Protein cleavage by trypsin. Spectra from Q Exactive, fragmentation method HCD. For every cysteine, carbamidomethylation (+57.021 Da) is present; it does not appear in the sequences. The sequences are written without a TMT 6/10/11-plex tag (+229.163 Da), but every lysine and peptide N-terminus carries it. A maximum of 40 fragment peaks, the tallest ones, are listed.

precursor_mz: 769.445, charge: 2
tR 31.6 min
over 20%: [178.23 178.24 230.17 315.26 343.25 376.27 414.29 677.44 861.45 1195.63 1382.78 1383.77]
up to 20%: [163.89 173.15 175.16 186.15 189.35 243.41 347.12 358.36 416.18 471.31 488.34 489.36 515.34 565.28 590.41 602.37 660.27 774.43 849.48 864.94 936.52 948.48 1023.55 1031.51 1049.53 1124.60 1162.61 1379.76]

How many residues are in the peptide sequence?
The peptide is 11 residues long.

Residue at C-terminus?
Lysine [K].

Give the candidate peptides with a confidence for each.
LATSSGDSTIK (99%)

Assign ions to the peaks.
230.17 -> cleaved tag, 315.26 -> a1, 343.25 -> b1, 347.12 -> internal SSGD, 376.27 -> y1, 414.29 -> b2, 489.36 -> y2, 515.34 -> b3, 590.41 -> y3, 602.37 -> b4, 677.44 -> y4, 849.48 -> y6, 861.45 -> b7, 936.52 -> y7, 948.48 -> b8, 1023.55 -> y8, 1031.51 -> b9-H2O, 1049.53 -> b9, 1124.60 -> y9, 1162.61 -> b10, 1195.63 -> y10

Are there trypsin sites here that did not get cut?
No missed cleavages.

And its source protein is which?
Spag16 protein (Spag16, B0BMX7), residues 88 to 98.

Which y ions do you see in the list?
y1, y2, y3, y4, y6, y7, y8, y9 and y10.